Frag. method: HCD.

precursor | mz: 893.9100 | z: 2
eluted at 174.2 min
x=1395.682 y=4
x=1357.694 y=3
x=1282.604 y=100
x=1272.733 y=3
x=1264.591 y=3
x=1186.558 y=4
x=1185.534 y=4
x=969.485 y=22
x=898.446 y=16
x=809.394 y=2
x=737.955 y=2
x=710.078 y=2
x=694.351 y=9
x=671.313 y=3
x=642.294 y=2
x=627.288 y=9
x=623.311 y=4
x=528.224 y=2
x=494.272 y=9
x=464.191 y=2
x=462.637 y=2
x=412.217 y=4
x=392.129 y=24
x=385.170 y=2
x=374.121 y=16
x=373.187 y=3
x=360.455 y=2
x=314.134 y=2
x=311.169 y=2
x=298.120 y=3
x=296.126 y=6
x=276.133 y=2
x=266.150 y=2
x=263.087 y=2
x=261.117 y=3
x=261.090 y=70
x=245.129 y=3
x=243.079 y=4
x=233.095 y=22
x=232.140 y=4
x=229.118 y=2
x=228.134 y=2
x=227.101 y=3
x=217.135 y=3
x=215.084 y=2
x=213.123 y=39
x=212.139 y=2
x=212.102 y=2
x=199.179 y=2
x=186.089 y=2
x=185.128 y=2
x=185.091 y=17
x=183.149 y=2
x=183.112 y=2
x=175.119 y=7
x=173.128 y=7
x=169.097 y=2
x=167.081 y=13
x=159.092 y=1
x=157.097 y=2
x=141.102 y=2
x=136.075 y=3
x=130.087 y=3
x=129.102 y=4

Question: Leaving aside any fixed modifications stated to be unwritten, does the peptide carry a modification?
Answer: No, there is none to report.

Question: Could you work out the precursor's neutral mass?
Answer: 1785.805 Da, where the mass equals 2 times (m/z − 1.00728).

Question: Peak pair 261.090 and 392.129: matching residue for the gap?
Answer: Gap 131.039: methionine (M), residue mass 131.040.

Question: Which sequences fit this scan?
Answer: EMMLPSEAGFAEYVGR, 0.99

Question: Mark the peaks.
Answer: {"y1": 175.12, "y2": 232.14, "y4": 494.27, "y5": 623.31, "y6": 694.35, "y8": 898.45, "y9": 969.49, "y12": 1282.60, "y13": 1395.68, "b2": 261.09, "b3": 392.13, "y12-H2O": 1264.59, "b2-H2O": 243.08, "b3-H2O": 374.12, "a2": 233.10, "internal VG-CO": 129.10, "internal VG": 157.10, "internal PS-H2O": 167.08, "internal PS": 185.09, "internal MM": 263.09, "internal AGF": 276.13, "internal PSE-H2O": 296.13, "internal PSE": 314.13, "internal PSEA": 385.17, "imm. Y": 136.08}

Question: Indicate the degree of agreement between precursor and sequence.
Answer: theoretical_mz=893.9106; error=-0.6 ppm.

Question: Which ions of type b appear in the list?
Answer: b2 and b3.